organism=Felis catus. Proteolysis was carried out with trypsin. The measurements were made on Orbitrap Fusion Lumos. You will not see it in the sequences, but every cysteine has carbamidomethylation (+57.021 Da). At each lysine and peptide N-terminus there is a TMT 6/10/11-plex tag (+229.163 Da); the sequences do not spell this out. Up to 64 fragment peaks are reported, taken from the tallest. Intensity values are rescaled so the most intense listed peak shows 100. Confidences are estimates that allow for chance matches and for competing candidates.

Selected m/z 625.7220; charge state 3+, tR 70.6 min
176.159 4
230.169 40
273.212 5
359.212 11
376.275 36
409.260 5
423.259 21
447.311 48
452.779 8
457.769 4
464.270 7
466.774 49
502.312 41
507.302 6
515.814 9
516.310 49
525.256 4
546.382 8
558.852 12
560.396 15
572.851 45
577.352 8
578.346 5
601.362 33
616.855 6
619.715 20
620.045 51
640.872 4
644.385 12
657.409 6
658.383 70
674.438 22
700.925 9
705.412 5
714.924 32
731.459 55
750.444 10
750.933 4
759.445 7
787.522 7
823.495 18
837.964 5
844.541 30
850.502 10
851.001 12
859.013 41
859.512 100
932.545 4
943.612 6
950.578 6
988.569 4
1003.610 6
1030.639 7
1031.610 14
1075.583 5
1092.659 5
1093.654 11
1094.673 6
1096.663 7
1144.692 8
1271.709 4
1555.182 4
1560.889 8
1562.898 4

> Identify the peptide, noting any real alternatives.
  EKESVLGNLAK (secure)

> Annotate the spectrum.
* 658.383 = b8^2
* 731.459 = y5
* 620.045 = p-17^3
* 516.310 = b5^2
* 466.774 = b4^2
* 447.311 = y2
* 572.851 = b6^2
* 230.169 = cleaved tag
* 376.275 = y1
* 601.362 = b7^2
* 714.924 = b9^2
* 844.541 = y6
* 674.438 = y4
* 423.259 = b3^2
* 619.715 = p-18^3
* 560.396 = y3
* 1031.610 = b5
* 359.212 = b1
* 750.444 = b10^2
* 1144.692 = b6
* 1030.639 = y8
* 943.612 = y7
* 657.409 = y4-17
* 1003.610 = a5
* 507.302 = b5-18^2
* 932.545 = b4
* 457.769 = b4-18^2

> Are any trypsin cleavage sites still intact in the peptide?
The enzyme failed to cut after K2, giving a count of 1.

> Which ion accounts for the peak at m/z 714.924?
m/z: 714.924 | Ion: b9^2 | Description: the first 9 residues (EKESVLGNL), charge 2+

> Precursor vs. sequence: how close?
Against the calculated m/z of 625.7221, the error is -0.2 ppm.